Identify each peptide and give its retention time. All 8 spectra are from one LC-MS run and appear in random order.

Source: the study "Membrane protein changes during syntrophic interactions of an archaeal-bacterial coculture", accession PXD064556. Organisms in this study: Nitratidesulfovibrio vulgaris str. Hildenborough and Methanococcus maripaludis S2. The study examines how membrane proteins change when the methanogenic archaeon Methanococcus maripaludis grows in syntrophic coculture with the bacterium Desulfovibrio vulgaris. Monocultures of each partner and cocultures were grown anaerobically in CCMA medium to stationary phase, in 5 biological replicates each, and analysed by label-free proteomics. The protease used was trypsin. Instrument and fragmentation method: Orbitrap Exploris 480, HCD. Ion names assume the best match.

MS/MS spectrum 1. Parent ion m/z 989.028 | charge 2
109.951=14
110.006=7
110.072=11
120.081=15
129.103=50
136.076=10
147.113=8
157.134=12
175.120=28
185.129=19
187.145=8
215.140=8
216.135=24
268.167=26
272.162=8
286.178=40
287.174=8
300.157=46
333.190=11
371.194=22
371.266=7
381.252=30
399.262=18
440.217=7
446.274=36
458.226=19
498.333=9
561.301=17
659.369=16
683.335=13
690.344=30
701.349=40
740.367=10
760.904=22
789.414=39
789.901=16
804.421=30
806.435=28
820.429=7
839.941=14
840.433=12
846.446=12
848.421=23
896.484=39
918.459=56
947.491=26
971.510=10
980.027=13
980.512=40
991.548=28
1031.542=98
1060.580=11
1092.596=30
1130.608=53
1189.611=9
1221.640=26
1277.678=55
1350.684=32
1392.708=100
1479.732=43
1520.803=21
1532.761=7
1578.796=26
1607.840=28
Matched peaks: [(175.120, "y1 +R"), (659.369, "y5"), (806.435, "y6 +F"), (991.548, "y8 +GK"), (1092.596, "y9 +T"), (1221.640, "y10 +E"), (1350.684, "y11 +E"), (1479.732, "y12 +E"), (740.367, "y12 2+"), (1578.796, "y13 +V"), (789.901, "y13 2+"), (846.446, "y14 2+ +I"), (185.129, "b2 +AL"), (286.178, "b3 +T"), (399.262, "b4 +I"), (498.333, "b5 +V"), (789.414, "y6-NH3"), (268.167, "b3-H2O"), (381.252, "b4-H2O"), (157.134, "a2"), (371.266, "a4"), (980.027, "precursor-H2O 2+"), (980.512, "precursor-NH3 2+"), (287.174, "internal TGK"), (120.081, "imm F")]
Possible peptides:
- ALTIVEEETGKFGQWLR - confident, 99%
Probable second peptide in the scan: ADLASKDFVLEVEDLSAR (2+), giving b3 300.157, y3 333.190, b4 371.194, y4 446.274, b5 458.226, y5 561.301, y6 690.344, b7 701.349, b8 848.421, y8 918.459, b9 947.491, y9 1031.542, y10 1130.608, b11 1189.611, y11 1277.678, y12 1392.708, y13 1520.803, b14 1532.761, y14 1607.840
RT: 38.6 min

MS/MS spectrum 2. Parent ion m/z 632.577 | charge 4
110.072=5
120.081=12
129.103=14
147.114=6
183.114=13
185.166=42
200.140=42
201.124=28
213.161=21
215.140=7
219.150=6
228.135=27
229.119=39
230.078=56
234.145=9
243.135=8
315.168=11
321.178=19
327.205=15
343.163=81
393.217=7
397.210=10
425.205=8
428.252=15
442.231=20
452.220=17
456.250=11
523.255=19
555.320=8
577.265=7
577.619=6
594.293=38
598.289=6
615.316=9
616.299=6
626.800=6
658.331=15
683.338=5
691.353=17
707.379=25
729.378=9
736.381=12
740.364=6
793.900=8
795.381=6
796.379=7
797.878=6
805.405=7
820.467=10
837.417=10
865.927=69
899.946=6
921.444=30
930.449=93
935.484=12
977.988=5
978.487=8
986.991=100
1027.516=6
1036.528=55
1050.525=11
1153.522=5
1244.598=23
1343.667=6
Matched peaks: [(147.114, "y1 +K"), (234.145, "y2 +S"), (321.178, "y3 +S"), (452.220, "y4 +M"), (523.255, "y5 +A"), (594.293, "y6 +A"), (707.379, "y7 +L"), (820.467, "y8 +I"), (935.484, "y9 +D"), (1050.525, "y10 +D"), (1244.598, "y12 +GH"), (1343.667, "y13 +V"), (736.381, "y14 2+ +K"), (793.900, "y15 2+ +D"), (837.417, "y16 2+ +S"), (865.927, "y17 2+ +G"), (577.619, "y17 3+"), (930.449, "y18 2+ +E"), (986.991, "y19 2+ +I"), (658.331, "y19 3+"), (1036.528, "y20 2+ +V"), (691.353, "y20 3+"), (805.405, "y23 3+ +DNI"), (229.119, "b2 +ID"), (343.163, "b3 +N"), (456.250, "b4 +I"), (555.320, "b5 +V"), (129.103, "y1-H2O"), (577.265, "y6-NH3"), (921.444, "y18-H2O 2+"), (977.988, "y19-H2O 2+"), (978.487, "y19-NH3 2+"), (1027.516, "y20-H2O 2+"), (201.124, "a2"), (315.168, "a3"), (428.252, "a4"), (185.166, "internal IV-CO"), (200.140, "internal NI-CO"), (213.161, "internal IV"), (215.140, "internal IE-CO"), (228.135, "internal NI"), (230.078, "internal DN"), (243.135, "internal IE"), (327.205, "internal NIV"), (442.231, "internal DNIV"), (110.072, "imm H")]
Possible peptides:
- IDNIVIEGSDKVGHDDILAAMSSK - confident, 99%
RT: 31.6 min

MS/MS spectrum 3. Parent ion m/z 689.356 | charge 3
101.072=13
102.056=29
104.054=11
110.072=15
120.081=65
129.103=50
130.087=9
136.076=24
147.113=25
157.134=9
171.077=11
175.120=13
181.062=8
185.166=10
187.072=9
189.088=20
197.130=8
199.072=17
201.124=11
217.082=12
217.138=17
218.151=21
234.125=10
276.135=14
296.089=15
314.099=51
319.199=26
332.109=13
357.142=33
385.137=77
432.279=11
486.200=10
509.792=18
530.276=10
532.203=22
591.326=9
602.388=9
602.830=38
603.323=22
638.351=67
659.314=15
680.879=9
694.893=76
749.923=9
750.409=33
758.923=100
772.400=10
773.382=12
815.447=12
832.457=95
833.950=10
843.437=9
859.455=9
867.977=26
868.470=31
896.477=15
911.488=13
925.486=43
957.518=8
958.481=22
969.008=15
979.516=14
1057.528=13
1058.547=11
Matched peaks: [(147.113, "y1 +K"), (218.151, "y2 +A"), (319.199, "y3 +T"), (432.279, "y4 +L"), (602.388, "y6 +GL"), (509.792, "y9 2+ +REM"), (602.830, "y10 2+ +W"), (638.351, "y11 2+ +A"), (694.893, "y12 2+ +L"), (758.923, "y13 2+ +Q"), (832.457, "y14 2+ +F"), (867.977, "y15 2+ +A"), (925.486, "y16 2+ +D"), (969.008, "y17 2+ +S"), (217.082, "b2 +ES"), (332.109, "b3 +D"), (129.103, "y1-H2O"), (130.087, "y1-NH3"), (201.124, "y2-NH3"), (749.923, "y13-H2O 2+"), (750.409, "y13-NH3 2+"), (859.455, "y15-NH3 2+"), (199.072, "b2-H2O"), (314.099, "b3-H2O"), (385.137, "b4-H2O"), (532.203, "b5-H2O"), (102.056, "a1"), (189.088, "a2"), (187.072, "internal DA"), (276.135, "internal FQ"), (101.072, "imm Q"), (104.054, "imm M"), (120.081, "imm F")]
Possible peptides:
- ESDAFQLAWREMGLLTAK - confident, 99%
Probable second peptide in the scan: TKENPVQVLVDALENSGPR (3+), giving y1 175.120, y6 659.314, y7 772.400, y8 843.437, y10 1057.528
RT: 47.7 min

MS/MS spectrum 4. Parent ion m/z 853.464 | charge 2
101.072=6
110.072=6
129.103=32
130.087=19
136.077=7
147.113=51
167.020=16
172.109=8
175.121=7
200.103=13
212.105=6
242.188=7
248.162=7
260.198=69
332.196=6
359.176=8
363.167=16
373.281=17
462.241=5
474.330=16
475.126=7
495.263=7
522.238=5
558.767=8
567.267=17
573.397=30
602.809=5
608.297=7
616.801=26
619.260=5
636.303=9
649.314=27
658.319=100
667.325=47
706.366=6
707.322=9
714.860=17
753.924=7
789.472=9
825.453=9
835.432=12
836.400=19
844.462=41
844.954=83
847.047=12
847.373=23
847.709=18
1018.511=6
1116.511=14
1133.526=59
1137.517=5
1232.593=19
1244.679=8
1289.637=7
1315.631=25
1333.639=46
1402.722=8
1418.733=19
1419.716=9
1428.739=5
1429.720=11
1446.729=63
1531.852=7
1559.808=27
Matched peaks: [(147.113, "y1 +K"), (260.198, "y2 +I"), (373.281, "y3 +I"), (474.330, "y4 +T"), (573.397, "y5 +V"), (1244.679, "y11"), (200.103, "b2 +QA"), (363.167, "b3 +Y"), (462.241, "b4 +V"), (1133.526, "b10"), (567.267, "b10 2+"), (1232.593, "b11 +V"), (616.801, "b11 2+"), (1333.639, "b12 +T"), (667.325, "b12 2+"), (1446.729, "b13 +I"), (1559.808, "b14 +I"), (129.103, "y1-H2O"), (130.087, "y1-NH3"), (242.188, "y2-H2O"), (1116.511, "b10-NH3"), (1315.631, "b12-H2O"), (658.319, "b12-H2O 2+"), (714.860, "b13-H2O 2+"), (101.072, "a1"), (172.109, "a2"), (1418.733, "a13"), (844.462, "precursor-H2O 2+"), (844.954, "precursor-NH3 2+"), (136.077, "imm Y")]
Possible peptides:
- QAYVAAREEDVTIIK - confident, 99%
RT: 21.4 min

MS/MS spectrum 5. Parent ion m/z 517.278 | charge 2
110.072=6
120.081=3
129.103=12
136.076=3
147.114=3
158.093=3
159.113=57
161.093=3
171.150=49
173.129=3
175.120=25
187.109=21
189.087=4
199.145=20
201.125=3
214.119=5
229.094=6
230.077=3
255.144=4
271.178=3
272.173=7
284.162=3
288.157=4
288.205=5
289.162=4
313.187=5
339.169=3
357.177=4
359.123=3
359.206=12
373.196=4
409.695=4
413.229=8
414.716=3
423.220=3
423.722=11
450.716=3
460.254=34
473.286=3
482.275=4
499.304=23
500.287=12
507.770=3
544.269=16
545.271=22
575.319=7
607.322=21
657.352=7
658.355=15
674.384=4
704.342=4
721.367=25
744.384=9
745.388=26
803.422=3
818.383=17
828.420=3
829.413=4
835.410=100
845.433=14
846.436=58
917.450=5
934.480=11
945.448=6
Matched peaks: [(175.120, "y1 +R"), (272.173, "y2 +P"), (359.206, "y3 +S"), (460.254, "y4 +T"), (607.322, "y5 +F"), (721.367, "y6 +N"), (835.410, "y7 +N"), (934.480, "y8 +V"), (199.145, "b2 +VV"), (313.187, "b3 +N"), (158.093, "y1-NH3"), (255.144, "y2-NH3"), (704.342, "y6-NH3"), (818.383, "y7-NH3"), (409.695, "y7-NH3 2+"), (917.450, "y8-NH3"), (171.150, "a2"), (161.093, "internal TS-CO"), (189.087, "internal TS"), (214.119, "internal VN"), (229.094, "internal NN"), (120.081, "imm F")]
Possible peptides:
- VVNNFTSPR - confident, 99%
Probable second peptide in the scan: SVTSIMTHR (2+), giving b2 187.109, b3 288.157, y3 413.229, y4 544.269, y5 657.352, y6 744.384, y7 845.433
RT: 14.0 min

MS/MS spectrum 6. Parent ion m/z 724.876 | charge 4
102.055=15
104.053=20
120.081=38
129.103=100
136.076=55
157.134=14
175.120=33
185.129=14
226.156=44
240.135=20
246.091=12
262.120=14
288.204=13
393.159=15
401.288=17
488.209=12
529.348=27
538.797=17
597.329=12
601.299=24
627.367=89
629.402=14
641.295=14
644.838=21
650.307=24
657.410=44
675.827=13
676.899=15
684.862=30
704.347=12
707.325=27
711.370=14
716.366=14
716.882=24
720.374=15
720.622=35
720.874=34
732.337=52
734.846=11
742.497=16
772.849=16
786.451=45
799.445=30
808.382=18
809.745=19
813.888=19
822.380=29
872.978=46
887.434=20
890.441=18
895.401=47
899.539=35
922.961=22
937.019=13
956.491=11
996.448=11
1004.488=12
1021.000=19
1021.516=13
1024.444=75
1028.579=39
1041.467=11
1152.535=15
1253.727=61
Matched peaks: [(175.120, "y1 +R"), (288.204, "y2 +I"), (401.288, "y3 +I"), (529.348, "y4 +Q"), (657.410, "y5 +Q"), (786.451, "y6 +E"), (899.539, "y7 +L"), (1028.579, "y8 +E"), (1253.727, "y10 +PK"), (627.367, "y10 2+"), (676.899, "y11 2+ +V"), (799.445, "y13 2+ +NM"), (872.978, "y14 2+ +F"), (937.019, "y15 2+ +K"), (488.209, "b4"), (601.299, "b5 +I"), (732.337, "b6 +M"), (895.401, "b7 +Y"), (1024.444, "b8 +E"), (1152.535, "b9 +K"), (650.307, "b10 2+ +F"), (707.325, "b11 2+ +N"), (772.849, "b12 2+ +M"), (822.380, "b13 2+ +V"), (704.347, "b17 3+"), (996.448, "a8"), (720.374, "precursor-H2O 4+"), (720.622, "precursor-NH3 4+"), (226.156, "internal PK"), (246.091, "internal NM"), (262.120, "internal FN"), (393.159, "internal FNM"), (597.329, "internal PKELE"), (102.055, "imm E"), (104.053, "imm M"), (120.081, "imm F"), (136.076, "imm Y"), (720.874, "precursor-NH3 4+ 13C")]
Possible peptides:
- TDRDIMYEKFNMVPKELEQQIIR - confident, 99%
RT: 35.3 min

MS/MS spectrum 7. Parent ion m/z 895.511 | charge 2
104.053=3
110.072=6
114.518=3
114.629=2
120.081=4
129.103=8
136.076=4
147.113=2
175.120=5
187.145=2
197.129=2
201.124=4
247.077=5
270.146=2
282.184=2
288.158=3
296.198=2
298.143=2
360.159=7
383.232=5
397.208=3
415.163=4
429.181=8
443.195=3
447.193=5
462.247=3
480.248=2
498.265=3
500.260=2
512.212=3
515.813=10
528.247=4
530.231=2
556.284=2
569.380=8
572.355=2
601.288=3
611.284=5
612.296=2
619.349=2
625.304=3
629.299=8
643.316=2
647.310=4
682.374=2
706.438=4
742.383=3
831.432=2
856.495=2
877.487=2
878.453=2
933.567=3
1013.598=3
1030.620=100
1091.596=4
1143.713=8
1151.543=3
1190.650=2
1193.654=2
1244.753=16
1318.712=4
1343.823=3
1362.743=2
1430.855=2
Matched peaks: [(175.120, "y1 +R"), (569.380, "y5"), (706.438, "y6 +H"), (933.567, "y9 +GGL"), (1030.620, "y10 +P"), (515.813, "y10 2+"), (1143.713, "y11 +I"), (572.355, "y11 2+"), (1244.753, "y12 +T"), (1343.823, "y13 +V"), (1430.855, "y14 +S"), (247.077, "b2 +MD"), (360.159, "b3 +L"), (447.193, "b4 +S"), (647.310, "b6 +VT"), (1013.598, "y10-NH3"), (429.181, "b4-H2O"), (528.247, "b5-H2O"), (629.299, "b6-H2O"), (742.383, "b7-H2O"), (201.124, "internal LS"), (270.146, "internal SVT-H2O"), (282.184, "internal PLA"), (288.158, "internal SVT"), (462.247, "internal PGGLH"), (104.053, "imm M"), (110.072, "imm H")]
Possible peptides:
- MDLSVTIPGGLHPLALR - confident, 99%
RT: 37.1 min

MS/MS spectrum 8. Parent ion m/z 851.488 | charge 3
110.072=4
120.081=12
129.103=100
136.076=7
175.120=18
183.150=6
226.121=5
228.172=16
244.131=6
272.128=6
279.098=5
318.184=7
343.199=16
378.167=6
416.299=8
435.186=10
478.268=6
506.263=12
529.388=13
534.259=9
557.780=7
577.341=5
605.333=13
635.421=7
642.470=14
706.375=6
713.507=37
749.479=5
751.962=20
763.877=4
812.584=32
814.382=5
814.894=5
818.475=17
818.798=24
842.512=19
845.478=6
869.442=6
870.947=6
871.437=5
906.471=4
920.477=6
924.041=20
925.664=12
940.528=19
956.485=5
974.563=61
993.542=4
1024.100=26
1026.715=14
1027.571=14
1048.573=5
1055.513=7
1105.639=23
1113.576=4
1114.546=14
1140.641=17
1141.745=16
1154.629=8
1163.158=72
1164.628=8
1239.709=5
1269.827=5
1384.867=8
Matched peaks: [(175.120, "y1 +R"), (416.299, "y3 +LK"), (529.388, "y4 +I"), (642.470, "y5 +L"), (713.507, "y6 +A"), (812.584, "y7 +V"), (925.664, "y8 +L"), (1026.715, "y9 +T"), (1141.745, "y10 +D"), (1269.827, "y11 +K"), (635.421, "y11 2+"), (1384.867, "y12 +D"), (749.479, "y13 2+ +I"), (842.512, "y15 2+ +GE"), (924.041, "y16 2+ +Y"), (974.563, "y17 2+ +T"), (1024.100, "y18 2+ +V"), (1105.639, "y19 2+ +Y"), (1163.158, "y20 2+ +D"), (228.172, "b2 +VK"), (343.199, "b3 +D"), (506.263, "b4 +Y"), (605.333, "b5 +V"), (706.375, "b6 +T"), (869.442, "b7 +Y"), (1055.513, "b9 +GE"), (763.877, "b13 2+"), (870.947, "b15 2+ +TL"), (920.477, "b16 2+ +V"), (1154.629, "y20-NH3 2+"), (478.268, "a4"), (577.341, "a5"), (845.478, "precursor-H2O 3+"), (244.131, "internal KD"), (279.098, "internal DY"), (378.167, "internal DYV"), (136.076, "imm Y")]
Possible peptides:
- VKDYVTYGEIDKDTLVALILKR - confident, 99%
Probable second peptide in the scan: FVAFVLSPEGQAVLAR (2+), giving b3 318.184, y9 940.528, y11 1140.641, y12 1239.709
RT: 38.7 min